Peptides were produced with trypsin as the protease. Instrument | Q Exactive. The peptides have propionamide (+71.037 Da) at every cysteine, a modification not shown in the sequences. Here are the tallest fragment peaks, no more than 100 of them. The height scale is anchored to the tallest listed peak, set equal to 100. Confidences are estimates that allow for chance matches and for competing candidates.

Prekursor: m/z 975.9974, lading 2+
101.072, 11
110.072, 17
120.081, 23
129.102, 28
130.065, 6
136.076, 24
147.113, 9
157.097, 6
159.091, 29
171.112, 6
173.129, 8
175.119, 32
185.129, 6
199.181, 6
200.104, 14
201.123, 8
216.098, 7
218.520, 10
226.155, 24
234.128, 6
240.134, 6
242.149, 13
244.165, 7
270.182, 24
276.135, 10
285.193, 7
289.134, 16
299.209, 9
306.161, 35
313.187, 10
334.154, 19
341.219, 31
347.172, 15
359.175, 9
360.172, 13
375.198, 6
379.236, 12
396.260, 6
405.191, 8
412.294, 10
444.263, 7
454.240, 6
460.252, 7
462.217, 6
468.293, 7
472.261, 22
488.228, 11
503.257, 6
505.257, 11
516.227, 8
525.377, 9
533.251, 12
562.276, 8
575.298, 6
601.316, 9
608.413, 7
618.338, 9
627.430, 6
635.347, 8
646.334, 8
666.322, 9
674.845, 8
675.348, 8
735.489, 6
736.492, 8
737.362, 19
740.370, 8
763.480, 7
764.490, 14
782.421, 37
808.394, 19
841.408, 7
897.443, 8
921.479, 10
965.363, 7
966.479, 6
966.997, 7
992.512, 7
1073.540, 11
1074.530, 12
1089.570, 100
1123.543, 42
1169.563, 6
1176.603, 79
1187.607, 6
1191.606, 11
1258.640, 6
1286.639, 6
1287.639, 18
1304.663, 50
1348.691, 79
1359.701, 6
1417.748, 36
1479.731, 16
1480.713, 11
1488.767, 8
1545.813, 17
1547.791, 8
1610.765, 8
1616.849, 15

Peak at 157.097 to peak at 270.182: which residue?
The separation is 113.085, consistent with leucine or isoleucine (L/I) at residue mass 113.084.

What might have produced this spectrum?
* GVLAMMPKPEDFPYTVR 99%

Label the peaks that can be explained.
  120.081 Imm-F
  129.102 a2
  136.076 Imm-Y
  157.097 b2
  175.119 y1
  270.182 b3
  341.219 b4
  444.263 a5
  472.261 b5
  562.276 y9++
  635.347 y5
  674.845 y11++
  675.348 y11++ iso1
  740.370 y12++
  782.421 y6
  841.408 y14++
  897.443 y7
  966.997 p-H2O++
  1123.543 y9
  1169.563 b11
  1348.691 y11
  1479.731 y12
  1610.765 y13
Probably mixed in: WFAGALQSPALAAYQAER, charge 2, m/z 975.50; its peaks: b2 334.154, y3 375.198, b3 405.191, b4 462.217, y4 503.257, b5 533.251, b6 646.334, y5 666.322, y6 737.362, y7 808.394, y8 921.479, y9 992.512, y10 1089.570, y11 1176.603, y12 1304.663, y13 1417.748, y15 1545.813, y16 1616.849